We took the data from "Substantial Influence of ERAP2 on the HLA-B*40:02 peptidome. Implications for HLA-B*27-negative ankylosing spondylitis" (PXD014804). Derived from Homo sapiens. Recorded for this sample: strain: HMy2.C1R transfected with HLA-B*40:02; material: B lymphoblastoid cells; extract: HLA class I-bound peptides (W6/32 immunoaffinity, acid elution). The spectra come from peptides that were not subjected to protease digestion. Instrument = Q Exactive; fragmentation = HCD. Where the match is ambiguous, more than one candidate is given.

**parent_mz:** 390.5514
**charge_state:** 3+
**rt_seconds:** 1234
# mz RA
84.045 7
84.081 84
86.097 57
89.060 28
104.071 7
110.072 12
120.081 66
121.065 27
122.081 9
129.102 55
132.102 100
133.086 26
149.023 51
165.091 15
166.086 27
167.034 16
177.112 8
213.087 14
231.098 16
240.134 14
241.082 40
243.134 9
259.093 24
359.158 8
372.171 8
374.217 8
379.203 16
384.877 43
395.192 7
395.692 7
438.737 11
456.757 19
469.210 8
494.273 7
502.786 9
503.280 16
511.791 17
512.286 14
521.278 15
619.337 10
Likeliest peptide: KEHRPVEKF
ID confidence: near certain, 98%
Explained intensity: 37%
Bonds covered: 5 of 8
Species: Homo sapiens
Peak labels:
166.086 → y1
456.757 → y7²⁺
521.278 → y8²⁺
374.217 → b6²⁺
438.737 → b7²⁺
502.786 → b8²⁺
240.134 → b2-H2O
121.065 → b2-NH3²⁺
494.273 → b8-NH3²⁺
384.877 → precursor-NH3³⁺
84.045 → imm. E-H2O
84.081 → imm. K-NH3
110.072 → imm. H
120.081 → imm. F